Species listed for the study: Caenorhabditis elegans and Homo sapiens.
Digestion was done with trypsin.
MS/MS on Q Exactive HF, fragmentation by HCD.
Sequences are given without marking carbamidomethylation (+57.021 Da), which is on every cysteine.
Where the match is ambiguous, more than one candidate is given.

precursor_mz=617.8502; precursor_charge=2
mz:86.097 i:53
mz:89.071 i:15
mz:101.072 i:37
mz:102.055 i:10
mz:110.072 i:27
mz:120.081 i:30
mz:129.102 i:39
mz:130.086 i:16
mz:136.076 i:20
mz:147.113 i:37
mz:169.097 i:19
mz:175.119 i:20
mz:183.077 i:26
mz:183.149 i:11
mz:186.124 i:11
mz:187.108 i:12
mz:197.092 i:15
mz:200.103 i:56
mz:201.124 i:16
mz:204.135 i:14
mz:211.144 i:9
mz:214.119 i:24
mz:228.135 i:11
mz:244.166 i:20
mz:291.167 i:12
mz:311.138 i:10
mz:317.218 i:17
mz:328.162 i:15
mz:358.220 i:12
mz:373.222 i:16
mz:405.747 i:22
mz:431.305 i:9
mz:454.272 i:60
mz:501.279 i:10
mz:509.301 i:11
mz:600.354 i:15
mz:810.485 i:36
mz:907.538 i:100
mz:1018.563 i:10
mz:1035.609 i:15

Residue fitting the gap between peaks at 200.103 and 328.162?
Here the gap is 128.059, a match for glutamine (Q) with its residue mass of 128.059.

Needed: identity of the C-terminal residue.
That is arginine (R).

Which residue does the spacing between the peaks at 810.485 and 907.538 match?
For a gap of 97.053, the match is proline (P), with residue mass 97.053.

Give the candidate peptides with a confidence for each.
  AQQPPIVQPTR [near certain]

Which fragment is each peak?
86.097 -> imm L/I, 101.072 -> imm Q, 175.119 -> y1, 183.077 -> b2-17, 183.149 -> int(PI-28), 200.103 -> b2, 211.144 -> int(PI), 228.135 -> int(VQ), 311.138 -> b3-17, 328.162 -> b3, 373.222 -> y3, 405.747 -> y7(2+), 454.272 -> y8(2+), 501.279 -> y4, 509.301 -> y9-18(2+), 600.354 -> y5, 810.485 -> y7, 907.538 -> y8, 1018.563 -> y9-17

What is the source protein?
WD_REPEATS_REGION domain-containing protein (sec-31, G5EFY6, Caenorhabditis elegans), residues 784 to 794.

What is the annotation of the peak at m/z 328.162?
m/z: 328.162 | Ion: b3 | Description: the first 3 residues (AQQ), charge 1+

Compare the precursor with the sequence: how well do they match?
The mass error is +2.3 ppm, as the calculated m/z is 617.8488.